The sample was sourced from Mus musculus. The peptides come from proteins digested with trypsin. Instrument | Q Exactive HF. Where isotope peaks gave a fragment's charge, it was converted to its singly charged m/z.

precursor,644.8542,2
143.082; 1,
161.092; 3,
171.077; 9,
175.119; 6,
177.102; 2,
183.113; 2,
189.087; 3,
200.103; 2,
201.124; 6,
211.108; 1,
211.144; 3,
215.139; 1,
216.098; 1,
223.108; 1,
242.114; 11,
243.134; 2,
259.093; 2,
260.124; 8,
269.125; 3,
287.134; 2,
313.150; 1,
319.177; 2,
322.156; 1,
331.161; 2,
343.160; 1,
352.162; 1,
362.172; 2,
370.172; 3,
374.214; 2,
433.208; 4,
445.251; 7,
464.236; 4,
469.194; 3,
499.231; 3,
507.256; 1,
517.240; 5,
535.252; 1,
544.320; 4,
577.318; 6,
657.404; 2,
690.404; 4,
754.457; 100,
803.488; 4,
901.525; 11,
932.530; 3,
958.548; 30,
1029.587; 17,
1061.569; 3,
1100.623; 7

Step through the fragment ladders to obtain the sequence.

The precursor ion (m/z 644.8542, charge 2+) has a neutral mass of 1287.694 Da.

We read the y series from the C-terminus, starting from water plus a proton (19.018):
y1 175.119: +156.101 = R
y3 374.214: +199.095 = perhaps A + Q (order unknown)
y4 445.251: +71.037 = A
y5 544.320: +99.069 = V
y6 657.404: +113.084 = L/I
y7 754.457: +97.053 = P
y8 901.525: +147.068 = F
y9 958.548: +57.023 = G
y10 1029.587: +71.039 = A
y11 1100.623: +71.036 = A
MH+ minus the last y ion: 188.08 = perhaps G + M, or S + T (order unknown)

b-ion ladder, read starting at the N-terminus, from a single proton (1.007):
b2 189.087: +188.080 = perhaps G + M, or S + T (order unknown)
b3 260.124: +71.037 = A
b4 331.161: +71.037 = A
b6 535.252: +204.091 = perhaps F + G (order unknown)

Reading, N- to C-terminus: [188.080]AAGFPLVA[199.095]R (unresolved stretches are given as masses). Mass does not tell L from I, so L stands for either.

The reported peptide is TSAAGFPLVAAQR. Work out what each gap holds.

The gap of 188.080 is TS, calculated 188.080.
The gap of 199.095 is AQ, calculated 199.096.
Peptide mass: 1287.694 Da (calculated).

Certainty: almost certain
Peak identities: [(143.082, "internal AA"), (161.092, "a2"), (171.077, "b2-H2O"), (175.119, "y1"), (189.087, "b2"), (200.103, "internal AQ"), (211.144, "internal PL"), (242.114, "b3-H2O"), (260.124, "b3"), (287.134, "internal SAAG"), (313.150, "b4-H2O"), (331.161, "b4"), (370.172, "b5-H2O"), (374.214, "y3"), (445.251, "y4"), (507.256, "a6"), (517.240, "b6-H2O"), (535.252, "b6"), (544.320, "y5"), (657.404, "y6"), (754.457, "y7"), (901.525, "y8"), (958.548, "y9"), (1029.587, "y10"), (1100.623, "y11")]